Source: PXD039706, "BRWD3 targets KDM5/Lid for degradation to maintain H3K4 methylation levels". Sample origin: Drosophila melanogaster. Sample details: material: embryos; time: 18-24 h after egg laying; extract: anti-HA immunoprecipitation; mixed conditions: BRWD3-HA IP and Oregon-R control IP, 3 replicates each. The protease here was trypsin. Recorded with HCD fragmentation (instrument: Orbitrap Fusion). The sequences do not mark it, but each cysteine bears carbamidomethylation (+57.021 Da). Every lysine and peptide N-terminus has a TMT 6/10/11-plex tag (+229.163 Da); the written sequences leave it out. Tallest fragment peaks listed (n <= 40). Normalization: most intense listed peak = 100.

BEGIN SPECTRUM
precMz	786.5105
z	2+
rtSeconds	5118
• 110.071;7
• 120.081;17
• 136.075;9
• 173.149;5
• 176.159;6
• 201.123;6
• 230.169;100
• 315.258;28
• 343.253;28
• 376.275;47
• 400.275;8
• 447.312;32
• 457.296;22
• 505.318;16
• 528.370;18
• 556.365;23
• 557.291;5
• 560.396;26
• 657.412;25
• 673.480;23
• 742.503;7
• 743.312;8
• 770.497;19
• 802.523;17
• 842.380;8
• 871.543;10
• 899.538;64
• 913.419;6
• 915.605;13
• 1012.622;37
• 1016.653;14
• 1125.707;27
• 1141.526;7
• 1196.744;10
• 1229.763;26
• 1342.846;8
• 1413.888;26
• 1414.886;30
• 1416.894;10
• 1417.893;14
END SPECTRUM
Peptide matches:
- IGGVTLEILAK (99%)
Chemical formula: C67[13C]8H132N14[15N]2O19 | Calculated monoisotopic mass: 1571.0064 Da | Precursor mass error: +0.0 ppm | Share of listed intensity explained: 78% | Bonds covered: 10 of 10 | Protein: Glutamate synthase [NADH] (Glts, M9NFH8) | Species: Drosophila melanogaster | Measured neutral mass: 1571.006 Da
Peaks accounted for: 230.169: intact tag, 899.538: b7, 376.275: y1, 1012.622: b8, 447.312: y2, 343.253: b1, 315.258: a1, 1125.707: b9, 1229.763: y10, 560.396: y3, 657.412: b5, 556.365: b4, 673.480: y4, 457.296: b3, 770.497: b6, 528.370: a4, 802.523: y5, 1016.653: y7, 915.605: y6, 1196.744: b10, 871.543: a7, 400.275: b2, 742.503: a6, 201.123: int VT